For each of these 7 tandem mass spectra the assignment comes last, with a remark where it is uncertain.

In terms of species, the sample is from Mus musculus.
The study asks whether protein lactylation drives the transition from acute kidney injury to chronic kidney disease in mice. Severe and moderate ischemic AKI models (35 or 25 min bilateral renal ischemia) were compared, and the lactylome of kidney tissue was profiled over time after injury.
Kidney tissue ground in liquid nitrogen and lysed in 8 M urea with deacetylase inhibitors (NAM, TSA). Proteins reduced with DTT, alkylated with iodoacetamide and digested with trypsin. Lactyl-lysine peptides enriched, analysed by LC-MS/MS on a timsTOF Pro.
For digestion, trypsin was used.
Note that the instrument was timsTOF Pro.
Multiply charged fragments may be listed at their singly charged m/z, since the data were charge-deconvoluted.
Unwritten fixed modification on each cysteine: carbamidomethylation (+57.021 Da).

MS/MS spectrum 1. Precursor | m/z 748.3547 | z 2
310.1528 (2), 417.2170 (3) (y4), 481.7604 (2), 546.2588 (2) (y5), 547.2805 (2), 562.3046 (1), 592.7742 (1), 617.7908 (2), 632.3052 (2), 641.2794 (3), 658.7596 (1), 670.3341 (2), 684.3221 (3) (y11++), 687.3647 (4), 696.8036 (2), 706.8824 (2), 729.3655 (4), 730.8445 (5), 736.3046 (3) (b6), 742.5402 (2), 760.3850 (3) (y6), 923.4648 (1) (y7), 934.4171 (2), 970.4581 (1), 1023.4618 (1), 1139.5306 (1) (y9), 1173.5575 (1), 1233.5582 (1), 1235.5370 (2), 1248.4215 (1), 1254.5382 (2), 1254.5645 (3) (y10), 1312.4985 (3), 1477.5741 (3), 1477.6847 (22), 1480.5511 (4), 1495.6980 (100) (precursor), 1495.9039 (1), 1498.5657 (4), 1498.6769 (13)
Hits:
* QLDSEYK[hydroxyisobutyryl]EGGQR (possible, 40%)

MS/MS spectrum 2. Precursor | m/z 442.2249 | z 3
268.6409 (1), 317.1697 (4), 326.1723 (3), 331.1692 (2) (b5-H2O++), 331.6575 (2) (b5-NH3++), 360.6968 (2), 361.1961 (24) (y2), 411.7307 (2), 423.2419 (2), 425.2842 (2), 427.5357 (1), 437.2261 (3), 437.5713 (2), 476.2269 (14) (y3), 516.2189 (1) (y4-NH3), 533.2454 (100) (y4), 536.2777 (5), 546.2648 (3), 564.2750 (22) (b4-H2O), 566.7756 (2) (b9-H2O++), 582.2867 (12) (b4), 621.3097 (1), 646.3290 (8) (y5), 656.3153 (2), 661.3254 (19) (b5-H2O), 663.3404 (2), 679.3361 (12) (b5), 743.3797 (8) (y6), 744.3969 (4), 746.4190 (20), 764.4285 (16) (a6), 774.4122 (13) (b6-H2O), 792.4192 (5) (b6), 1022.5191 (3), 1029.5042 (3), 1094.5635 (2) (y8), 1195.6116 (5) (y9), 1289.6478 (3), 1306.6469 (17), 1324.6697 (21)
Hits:
* ETHK[hydroxyisobutyryl]PLGDWR (probable, 90%)
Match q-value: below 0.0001

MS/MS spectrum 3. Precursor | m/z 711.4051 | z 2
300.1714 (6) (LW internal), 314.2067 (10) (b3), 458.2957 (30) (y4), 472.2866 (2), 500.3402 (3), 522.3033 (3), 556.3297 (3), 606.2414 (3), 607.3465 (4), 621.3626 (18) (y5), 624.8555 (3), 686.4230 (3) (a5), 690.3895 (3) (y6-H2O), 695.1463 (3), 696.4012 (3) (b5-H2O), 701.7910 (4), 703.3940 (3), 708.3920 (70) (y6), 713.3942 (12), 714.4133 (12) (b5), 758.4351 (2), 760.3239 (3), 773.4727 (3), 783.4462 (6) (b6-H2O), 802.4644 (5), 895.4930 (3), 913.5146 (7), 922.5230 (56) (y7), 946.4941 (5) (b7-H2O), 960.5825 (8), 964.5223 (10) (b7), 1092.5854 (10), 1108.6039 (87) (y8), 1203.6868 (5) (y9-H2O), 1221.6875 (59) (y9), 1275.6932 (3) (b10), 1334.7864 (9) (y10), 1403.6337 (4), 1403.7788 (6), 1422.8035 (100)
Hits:
* SLLWK[hydroxyisobutyryl]SYPTLK (probable, 90%)
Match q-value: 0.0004

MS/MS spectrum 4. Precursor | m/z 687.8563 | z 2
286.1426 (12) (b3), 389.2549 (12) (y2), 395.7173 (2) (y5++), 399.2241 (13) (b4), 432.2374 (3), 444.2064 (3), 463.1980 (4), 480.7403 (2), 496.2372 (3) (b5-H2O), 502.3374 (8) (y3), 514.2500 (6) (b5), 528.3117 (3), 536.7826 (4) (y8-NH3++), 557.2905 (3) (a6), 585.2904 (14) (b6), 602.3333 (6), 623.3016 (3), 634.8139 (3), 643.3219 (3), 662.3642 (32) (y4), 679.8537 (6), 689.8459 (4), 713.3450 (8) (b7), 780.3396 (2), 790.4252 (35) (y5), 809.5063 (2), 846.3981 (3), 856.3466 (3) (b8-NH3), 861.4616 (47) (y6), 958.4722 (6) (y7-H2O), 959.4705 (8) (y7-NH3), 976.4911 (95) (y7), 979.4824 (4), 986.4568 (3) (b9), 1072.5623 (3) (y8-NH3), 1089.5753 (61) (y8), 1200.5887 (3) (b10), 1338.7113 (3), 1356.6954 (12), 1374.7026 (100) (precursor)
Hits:
* GDILDAQCLK[hydroxyisobutyryl]R (probable, 90%)
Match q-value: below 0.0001

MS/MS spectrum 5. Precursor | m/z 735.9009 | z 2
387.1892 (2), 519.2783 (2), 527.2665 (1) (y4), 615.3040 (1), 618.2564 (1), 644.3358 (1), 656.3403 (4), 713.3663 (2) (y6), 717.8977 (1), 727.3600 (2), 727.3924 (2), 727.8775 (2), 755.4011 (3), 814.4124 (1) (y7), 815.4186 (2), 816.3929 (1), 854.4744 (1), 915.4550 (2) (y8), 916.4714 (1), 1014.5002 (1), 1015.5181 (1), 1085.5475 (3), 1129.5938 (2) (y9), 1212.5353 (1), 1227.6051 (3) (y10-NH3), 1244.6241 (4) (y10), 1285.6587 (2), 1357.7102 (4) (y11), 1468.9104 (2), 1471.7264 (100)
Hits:
* LLDK[hydroxyisobutyryl]TTVSHNTR (possible, 40%)

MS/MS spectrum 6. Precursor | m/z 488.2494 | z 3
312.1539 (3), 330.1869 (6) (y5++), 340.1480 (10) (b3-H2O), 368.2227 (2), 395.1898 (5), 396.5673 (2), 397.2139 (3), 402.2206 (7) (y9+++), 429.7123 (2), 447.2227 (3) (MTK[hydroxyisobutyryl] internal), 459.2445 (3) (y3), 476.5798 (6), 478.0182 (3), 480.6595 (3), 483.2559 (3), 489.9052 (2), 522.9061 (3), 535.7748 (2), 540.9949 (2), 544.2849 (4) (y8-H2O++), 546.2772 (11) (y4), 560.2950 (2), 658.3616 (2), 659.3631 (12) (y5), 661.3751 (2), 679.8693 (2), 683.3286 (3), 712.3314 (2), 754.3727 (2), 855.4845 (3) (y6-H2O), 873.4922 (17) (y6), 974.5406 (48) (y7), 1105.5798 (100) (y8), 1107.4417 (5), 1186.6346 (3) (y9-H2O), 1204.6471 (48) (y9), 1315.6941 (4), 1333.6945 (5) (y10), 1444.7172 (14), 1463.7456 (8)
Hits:
* EEVMTK[hydroxyisobutyryl]LSHFR (probable, 90%)
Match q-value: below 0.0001

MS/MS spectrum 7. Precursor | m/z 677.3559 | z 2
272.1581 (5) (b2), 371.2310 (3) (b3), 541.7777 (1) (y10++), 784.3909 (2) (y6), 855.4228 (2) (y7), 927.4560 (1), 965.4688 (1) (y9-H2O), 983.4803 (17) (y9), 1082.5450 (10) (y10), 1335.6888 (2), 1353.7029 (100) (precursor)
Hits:
* AK[Lactyl]VGAAEEELHK (possible, 40%)